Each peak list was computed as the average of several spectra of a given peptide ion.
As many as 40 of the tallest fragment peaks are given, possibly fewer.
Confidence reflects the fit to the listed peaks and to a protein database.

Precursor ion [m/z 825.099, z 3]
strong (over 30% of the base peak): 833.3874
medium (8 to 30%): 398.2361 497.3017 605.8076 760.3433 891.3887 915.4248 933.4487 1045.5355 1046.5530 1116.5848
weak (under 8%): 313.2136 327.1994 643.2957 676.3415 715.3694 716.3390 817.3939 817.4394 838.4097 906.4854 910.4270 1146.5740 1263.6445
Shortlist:
1) NIVAVLDTPTDAFAIVPTTQDGSK: good
Chemical formula: C109H177N27O38; Explained intensity: 66%; Residues the ladder does not order: N1-V3, L6-A12, I15-V16, P17-K24
Ion assignments: 833.3874 y8+ | 497.3017 b5+ | 398.2361 b4+ | 1045.5355 y10+ | 1046.5530 y10+ M+1 | 915.4248 y9-NH3+ | 1116.5848 y11+ | 327.1994 b3+ | 1263.6445 y12+ | 906.4854 b9-NH3+

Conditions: Taxonomy: Zea mays. The fragmentation method was CID.